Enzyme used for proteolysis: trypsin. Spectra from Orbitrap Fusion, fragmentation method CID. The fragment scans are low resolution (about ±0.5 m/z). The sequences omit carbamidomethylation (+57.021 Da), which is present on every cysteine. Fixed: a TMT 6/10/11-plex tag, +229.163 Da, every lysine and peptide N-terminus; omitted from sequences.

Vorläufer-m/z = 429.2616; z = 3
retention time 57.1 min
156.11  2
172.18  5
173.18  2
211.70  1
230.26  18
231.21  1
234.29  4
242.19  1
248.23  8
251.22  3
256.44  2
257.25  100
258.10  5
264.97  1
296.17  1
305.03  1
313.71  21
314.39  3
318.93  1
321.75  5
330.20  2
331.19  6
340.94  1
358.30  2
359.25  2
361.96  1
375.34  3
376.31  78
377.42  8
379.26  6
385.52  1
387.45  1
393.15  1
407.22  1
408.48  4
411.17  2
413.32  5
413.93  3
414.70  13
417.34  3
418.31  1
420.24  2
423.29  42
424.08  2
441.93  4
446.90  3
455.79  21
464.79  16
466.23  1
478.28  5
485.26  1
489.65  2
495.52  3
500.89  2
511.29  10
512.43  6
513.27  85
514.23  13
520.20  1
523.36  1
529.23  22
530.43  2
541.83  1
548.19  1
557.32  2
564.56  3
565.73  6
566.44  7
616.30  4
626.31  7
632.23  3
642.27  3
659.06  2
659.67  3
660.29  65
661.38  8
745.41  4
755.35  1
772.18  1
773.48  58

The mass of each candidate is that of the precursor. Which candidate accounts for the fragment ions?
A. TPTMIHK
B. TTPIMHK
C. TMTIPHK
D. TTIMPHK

Candidate A: TPTMIHK.

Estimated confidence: 99%
Identified fragments: 257.25 is y2++ | 313.71 is y3++ | 331.19 is b1+ | 376.31 is y1+ | 377.42 is y1+ 13C | 379.26 is y4++ | 423.29 is precursor-H2O+++ | 455.79 is b6++ | 478.28 is y6++ | 511.29 is b3-H2O+ | 513.27 is y2+ | 514.23 is y2+ 13C | 529.23 is b3+ | 530.43 is b3+ 13C | 626.31 is y3+ | 642.27 is b4-H2O+ | 660.29 is b4+ | 661.38 is b4+ 13C | 773.48 is b5+